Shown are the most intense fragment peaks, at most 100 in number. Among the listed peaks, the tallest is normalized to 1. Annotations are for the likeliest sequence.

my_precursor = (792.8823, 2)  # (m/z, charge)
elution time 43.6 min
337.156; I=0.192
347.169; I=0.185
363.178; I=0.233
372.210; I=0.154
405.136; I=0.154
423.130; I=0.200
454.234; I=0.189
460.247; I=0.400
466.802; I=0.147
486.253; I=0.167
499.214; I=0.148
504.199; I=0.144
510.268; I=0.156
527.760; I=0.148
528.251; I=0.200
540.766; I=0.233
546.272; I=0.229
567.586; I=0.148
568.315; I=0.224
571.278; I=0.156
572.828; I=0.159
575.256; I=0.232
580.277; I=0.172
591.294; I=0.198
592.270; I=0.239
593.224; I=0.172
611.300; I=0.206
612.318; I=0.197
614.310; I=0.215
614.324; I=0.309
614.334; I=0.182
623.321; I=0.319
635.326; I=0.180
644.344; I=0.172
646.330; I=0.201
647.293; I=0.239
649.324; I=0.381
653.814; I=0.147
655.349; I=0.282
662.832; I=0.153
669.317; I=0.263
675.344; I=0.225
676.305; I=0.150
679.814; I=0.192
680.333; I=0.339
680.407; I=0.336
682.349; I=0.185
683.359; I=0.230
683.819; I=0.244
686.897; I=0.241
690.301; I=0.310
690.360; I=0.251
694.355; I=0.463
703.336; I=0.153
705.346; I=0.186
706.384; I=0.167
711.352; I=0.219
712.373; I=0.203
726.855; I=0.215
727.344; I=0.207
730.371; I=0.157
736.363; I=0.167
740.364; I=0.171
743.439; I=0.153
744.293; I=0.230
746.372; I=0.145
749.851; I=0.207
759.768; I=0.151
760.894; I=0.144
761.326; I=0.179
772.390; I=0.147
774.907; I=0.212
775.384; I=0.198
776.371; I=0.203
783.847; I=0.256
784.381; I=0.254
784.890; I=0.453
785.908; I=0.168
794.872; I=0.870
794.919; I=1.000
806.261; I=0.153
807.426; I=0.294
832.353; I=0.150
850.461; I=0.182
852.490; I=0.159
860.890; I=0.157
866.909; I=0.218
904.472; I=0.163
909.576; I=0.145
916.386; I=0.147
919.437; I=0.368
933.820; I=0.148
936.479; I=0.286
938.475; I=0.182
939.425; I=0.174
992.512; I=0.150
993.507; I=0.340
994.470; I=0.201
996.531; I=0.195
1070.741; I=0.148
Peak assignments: 347.169 (y3 +GDR), 460.247 (y4 +L), 623.321 (y5 +Y), 694.355 (y6 +A), 807.426 (y7 +I), 936.479 (y8 +E), 993.507 (y9 +G), 592.270 (b6), 919.437 (y8-NH3), 726.855 (y14-H2O++), 727.344 (y14-NH3++), 575.256 (b6-NH3), 784.381 (precursor-NH3++), 784.890 (precursor-NH3++ isotope)
Call: NIGSGYGEIAYLGDR (almost certain)
Modified residues: none | Molecular formula: C69H105N19O24 | Calculated monoisotopic mass: 1583.7580 Da

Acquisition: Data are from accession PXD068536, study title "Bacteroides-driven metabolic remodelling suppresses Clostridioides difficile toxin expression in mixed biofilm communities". The sample under study is from Phocaeicola dorei CL02T00C15. Sample conditions: strain: CL02T00C15; medium: SAB+ broth. The peptides come from proteins digested with trypsin. Acquisition instrument: timsTOF Pro.